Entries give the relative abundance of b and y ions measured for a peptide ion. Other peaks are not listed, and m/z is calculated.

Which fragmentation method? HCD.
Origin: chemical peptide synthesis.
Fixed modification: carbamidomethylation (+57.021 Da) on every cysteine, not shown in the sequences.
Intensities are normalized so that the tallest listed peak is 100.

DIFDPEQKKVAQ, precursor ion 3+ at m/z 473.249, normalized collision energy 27
147.076 (int. 5) y1
218.114 (int. 3) y2
229.118 (int. 12) b2
445.277 (int. 1) y4
464.267 (int. 98) y8 2+
521.780 (int. 15) y9 2+
573.372 (int. 2) y5
595.314 (int. 100) y10 2+
701.430 (int. 2) y6
927.526 (int. 3) y8

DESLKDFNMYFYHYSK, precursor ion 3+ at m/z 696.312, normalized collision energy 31
147.113 (int. 7) y1
199.108 (int. 1) y3 2+
234.145 (int. 14) y2
245.077 (int. 37) b2
267.637 (int. 4) y4 2+
332.109 (int. 18) b3
349.169 (int. 7) y5 2+
397.208 (int. 31) y3
422.703 (int. 12) y6 2+
445.193 (int. 2) b4
475.217 (int. 6) b8 2+
504.235 (int. 11) y7 2+
534.267 (int. 39) y4
540.737 (int. 2) b9 2+
569.755 (int. 2) y8 2+
573.288 (int. 2) b5
688.315 (int. 17) b6
697.330 (int. 54) y5
757.824 (int. 5) y11 2+
821.872 (int. 14) y12 2+
835.383 (int. 23) b7
844.399 (int. 100) y6
845.864 (int. 2) b13 2+
878.414 (int. 5) y13 2+
921.930 (int. 19) y14 2+
949.426 (int. 58) b8
970.912 (int. 2) b15 2+
1007.462 (int. 59) y7
1080.467 (int. 26) b9
1138.503 (int. 14) y8
1243.530 (int. 4) b10
1252.546 (int. 4) y9
1514.641 (int. 5) y11

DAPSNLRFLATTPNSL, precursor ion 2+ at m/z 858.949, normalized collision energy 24
219.134 (int. 3) y2
333.177 (int. 2) y3
430.230 (int. 100) y4
531.277 (int. 29) y5
598.283 (int. 2) b6
632.325 (int. 7) y6
703.362 (int. 9) y7
749.886 (int. 2) b14 2+
754.384 (int. 4) b7
765.917 (int. 24) y14 2+
793.402 (int. 9) b15 2+
816.446 (int. 1) y8
901.453 (int. 3) b8
963.515 (int. 1) y9
1014.537 (int. 19) b9
1085.574 (int. 18) b10
1119.616 (int. 3) y10
1186.621 (int. 22) b11
1232.700 (int. 1) y11
1287.669 (int. 64) b12
1346.743 (int. 1) y12
1498.765 (int. 1) b14

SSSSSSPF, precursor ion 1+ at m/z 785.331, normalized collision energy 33
166.086 (int. 2) y1
175.071 (int. 10) b2
262.103 (int. 3) b3
263.139 (int. 100) y2
349.135 (int. 5) b4
350.171 (int. 16) y3
436.167 (int. 1) b5
523.199 (int. 2) b6

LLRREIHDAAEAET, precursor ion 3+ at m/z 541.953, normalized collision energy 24
120.066 (int. 26) y1
249.108 (int. 3) y2
459.785 (int. 1) b7 2+
517.299 (int. 8) b8 2+
552.817 (int. 2) b9 2+
588.336 (int. 7) b10 2+
652.857 (int. 39) b11 2+
688.376 (int. 67) b12 2+
752.897 (int. 100) b13 2+